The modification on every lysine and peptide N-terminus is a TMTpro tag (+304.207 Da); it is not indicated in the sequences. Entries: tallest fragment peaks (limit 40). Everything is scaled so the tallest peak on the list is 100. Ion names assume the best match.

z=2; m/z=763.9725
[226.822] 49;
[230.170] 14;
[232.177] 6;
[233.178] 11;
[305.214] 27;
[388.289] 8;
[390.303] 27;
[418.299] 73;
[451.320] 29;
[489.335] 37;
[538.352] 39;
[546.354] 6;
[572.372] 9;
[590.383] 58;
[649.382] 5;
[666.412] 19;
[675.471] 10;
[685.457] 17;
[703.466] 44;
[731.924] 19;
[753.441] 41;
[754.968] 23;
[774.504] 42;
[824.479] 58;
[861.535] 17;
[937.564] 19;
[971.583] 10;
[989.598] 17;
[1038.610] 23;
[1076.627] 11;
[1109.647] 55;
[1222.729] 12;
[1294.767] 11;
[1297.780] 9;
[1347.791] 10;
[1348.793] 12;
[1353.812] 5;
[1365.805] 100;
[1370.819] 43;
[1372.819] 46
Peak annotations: whole tag = 305.214, a1+ = 390.303, b1+ = 418.299, y1+ = 451.320, b2+ = 489.335, y2+ = 538.352, b3-H2O+ = 572.372, b3+ = 590.383, y3-NH3+ = 649.382, y3+ = 666.412, a4+ = 675.471, b4-H2O+ = 685.457, b4+ = 703.466, y4+ = 753.441, prec-H2O++ = 754.968, b5+ = 774.504, y5+ = 824.479, b6+ = 861.535, y6+ = 937.564, b7-H2O+ = 971.583, b7+ = 989.598, y7+ = 1038.610, b8+ = 1076.627, y8+ = 1109.647
Assignment: IATIASQSK
Confidence: 0.99
PTMs: only the fixed ones
Chemical formula: C55[13C]14H121N13[15N]4O20
Precursor error: -1.3 ppm
Matched intensity: 66%
Backbone bonds with an ion: 8 of 8
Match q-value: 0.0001
Protein: Putative lipoprotein (Bd0020, Q6MRQ4)
Taxon: Bdellovibrio bacteriovorus
Precursor neutral mass: 1525.930 Da
Residues the ladder does not order: none

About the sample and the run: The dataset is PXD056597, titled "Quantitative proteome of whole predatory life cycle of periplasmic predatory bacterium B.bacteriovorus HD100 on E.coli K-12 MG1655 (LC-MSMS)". Material from Bdellovibrio bacteriovorus HD100 was analysed. The sample: strain: HD100 and K-12 MG1655; material: cell pellet; genotype: wild type; medium: Ca/HEPES buffer. Proteins were subjected to digestion with trypsin. Instrument for these spectra: Orbitrap Fusion Lumos.